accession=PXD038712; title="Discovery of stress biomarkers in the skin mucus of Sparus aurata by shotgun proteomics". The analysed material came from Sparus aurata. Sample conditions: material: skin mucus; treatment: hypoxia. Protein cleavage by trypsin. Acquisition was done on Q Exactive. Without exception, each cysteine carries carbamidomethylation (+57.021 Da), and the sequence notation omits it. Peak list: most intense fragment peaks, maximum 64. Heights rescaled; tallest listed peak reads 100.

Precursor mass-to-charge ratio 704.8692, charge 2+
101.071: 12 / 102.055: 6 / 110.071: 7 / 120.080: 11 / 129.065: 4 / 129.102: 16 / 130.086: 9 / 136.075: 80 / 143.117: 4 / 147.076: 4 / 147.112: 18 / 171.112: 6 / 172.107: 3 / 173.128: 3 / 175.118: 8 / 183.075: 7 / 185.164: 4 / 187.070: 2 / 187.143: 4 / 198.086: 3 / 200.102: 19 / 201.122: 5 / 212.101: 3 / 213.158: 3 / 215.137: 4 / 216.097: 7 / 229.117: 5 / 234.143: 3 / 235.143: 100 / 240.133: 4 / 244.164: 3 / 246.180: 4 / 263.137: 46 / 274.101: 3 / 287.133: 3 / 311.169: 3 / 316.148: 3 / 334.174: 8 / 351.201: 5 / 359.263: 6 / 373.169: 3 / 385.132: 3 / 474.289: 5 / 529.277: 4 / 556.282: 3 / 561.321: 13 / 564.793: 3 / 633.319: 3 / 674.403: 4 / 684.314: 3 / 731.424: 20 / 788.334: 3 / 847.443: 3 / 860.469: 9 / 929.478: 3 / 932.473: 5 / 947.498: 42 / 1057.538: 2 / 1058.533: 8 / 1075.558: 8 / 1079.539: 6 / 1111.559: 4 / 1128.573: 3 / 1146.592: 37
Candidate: YVAQSEGLSDLVK (secure)
Theoretical neutral mass: 1407.7246 Da
Precursor mass error: -0.5 ppm
Explained intensity: 84%
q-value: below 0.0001
Source protein: AIG1-type G domain-containing protein (A0A671UPG8)
Observed mass: 1407.724 Da
Assignments: 101.07 Imm-Q | 102.06 Imm-E | 129.10 y_1-H2O | 130.09 y_1-NH3 | 136.08 Imm-Y | 143.12 int VA-CO | 147.11 y_1 | 171.11 int VA | 172.11 int AQ-CO | 173.13 int LS-CO | 185.16 int LV-CO | 187.07 int EG | 198.09 int QS-H2O | 200.10 int AQ | 201.12 int LS | 213.16 int LV | 216.10 int QS | 229.12 int DL | 235.14 a_2 | 246.18 y_2 | 263.14 b_2 | 274.10 int SEG | 287.13 int AQS | 316.15 int LSD | 334.17 b_3 | 359.26 y_3 | 373.17 int GLSD | 474.29 y_4 | 529.28 y_10-H2O++ | 561.32 y_5 | 564.79 y_11-H2O++ | 674.40 y_6 | 731.42 y_7 | 860.47 y_8 | 947.50 y_9 | 1057.54 y_10-H2O | 1058.53 y_10-NH3 | 1075.56 y_10 | 1128.57 y_11-H2O | 1146.59 y_11